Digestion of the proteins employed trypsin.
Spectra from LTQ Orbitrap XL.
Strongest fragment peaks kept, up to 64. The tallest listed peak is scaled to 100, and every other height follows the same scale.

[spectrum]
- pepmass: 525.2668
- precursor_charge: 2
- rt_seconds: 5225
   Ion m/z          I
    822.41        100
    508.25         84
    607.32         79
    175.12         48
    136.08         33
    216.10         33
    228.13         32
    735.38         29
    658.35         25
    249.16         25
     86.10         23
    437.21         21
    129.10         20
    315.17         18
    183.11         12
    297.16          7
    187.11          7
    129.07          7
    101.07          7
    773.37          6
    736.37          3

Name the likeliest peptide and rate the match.
AGVSQVAFDR
Probability correct: 90%
Runners-up: none

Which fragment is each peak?
| m/z | ion |
|---|---|
| 101.07 | a(2) |
| 129.07 | b(2) |
| 175.12 | y(1) |
| 187.11 | VS internal |
| 216.10 | SQ internal |
| 228.13 | b(3) |
| 297.16 | b(4)-H2O |
| 315.17 | b(4) |
| 437.21 | y(3) |
| 508.25 | y(4) |
| 607.32 | y(5) |
| 735.38 | y(6) |
| 822.41 | y(7) |

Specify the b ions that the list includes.
b2, b3 and b4.